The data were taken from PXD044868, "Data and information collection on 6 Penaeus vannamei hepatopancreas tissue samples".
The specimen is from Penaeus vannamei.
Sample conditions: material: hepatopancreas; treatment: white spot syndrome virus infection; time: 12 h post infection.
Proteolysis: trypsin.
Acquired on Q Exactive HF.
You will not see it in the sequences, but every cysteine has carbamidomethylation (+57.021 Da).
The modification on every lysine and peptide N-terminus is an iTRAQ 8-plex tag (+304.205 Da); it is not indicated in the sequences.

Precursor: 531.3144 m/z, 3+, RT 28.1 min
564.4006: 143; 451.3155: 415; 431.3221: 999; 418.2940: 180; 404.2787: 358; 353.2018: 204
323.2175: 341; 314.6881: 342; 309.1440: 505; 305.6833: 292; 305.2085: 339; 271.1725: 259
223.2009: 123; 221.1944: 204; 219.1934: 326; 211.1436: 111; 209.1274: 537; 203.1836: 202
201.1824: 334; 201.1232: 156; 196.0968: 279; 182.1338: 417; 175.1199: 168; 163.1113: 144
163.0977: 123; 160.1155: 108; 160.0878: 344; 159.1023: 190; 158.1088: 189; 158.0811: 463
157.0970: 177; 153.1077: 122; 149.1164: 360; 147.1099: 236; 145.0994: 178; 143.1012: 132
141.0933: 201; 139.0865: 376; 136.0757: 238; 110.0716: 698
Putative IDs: {"VHSVEGDLK": 0.99}
Chemical formula: C56[13C]14H118N18[15N]2O21; Monoisotopic mass: 1590.9191 Da; Error: +1.4 ppm; Bond coverage: 5 of 8; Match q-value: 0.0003; Taxon: Penaeus vannamei; Order not fixed by the main ion series: V4-D7
Fragment assignments: 110.0716: imm. H; 451.3155: y1; 404.2787: b1; 314.6881: b3++; 305.2085: intact tag; 305.6833: b3-H2O++; 271.1725: b2++; 564.4006: y2